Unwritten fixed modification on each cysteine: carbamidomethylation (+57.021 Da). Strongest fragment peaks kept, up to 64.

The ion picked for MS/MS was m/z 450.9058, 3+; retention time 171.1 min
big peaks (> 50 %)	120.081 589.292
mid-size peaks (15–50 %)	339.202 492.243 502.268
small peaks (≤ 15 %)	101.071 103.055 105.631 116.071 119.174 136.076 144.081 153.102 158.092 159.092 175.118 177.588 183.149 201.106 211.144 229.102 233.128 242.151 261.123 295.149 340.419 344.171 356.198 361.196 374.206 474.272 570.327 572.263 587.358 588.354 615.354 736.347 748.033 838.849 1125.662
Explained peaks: Imm-Q 101.071 | Imm-F 120.081 | Imm-Y 136.076 | y1-NH3 158.092 | Imm-W 159.092 | y1 175.118 | internal PL-CO 183.149 | internal PM-CO 201.106 | internal PL 211.144 | internal PM 229.102 | a2 233.128 | internal LQ 242.151 | b2 261.123 | y4 2+ 295.149 | internal PLQ 339.202 | y2-NH3 344.171 | b3-H2O 356.198 | y2 361.196 | b3 374.206 | a4 474.272 | y3 492.243 | b4 502.268 | y4-NH3 572.263 | a5 587.358 | y4 589.292 | b5 615.354 | y5 736.347
Putative peptide: YPLQLFPMWR - high
Modifications: none
Theoretical neutral mass: 1349.6954 Da
Error: +0.1 ppm
Explained intensity: 89%
Observed mass: 1349.696 Da

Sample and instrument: Organism(s): Homo sapiens. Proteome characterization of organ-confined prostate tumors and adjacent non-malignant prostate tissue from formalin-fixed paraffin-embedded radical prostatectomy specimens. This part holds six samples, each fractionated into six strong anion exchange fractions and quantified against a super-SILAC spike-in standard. Sample details: material: prostate tissue, FFPE radical prostatectomy; extract: whole cell protein extract, FASP digest; method: super-SILAC spike-in, SAX fractionation, Q Exactive. Protease for the digest: trypsin. Fragmentation was carried out by HCD.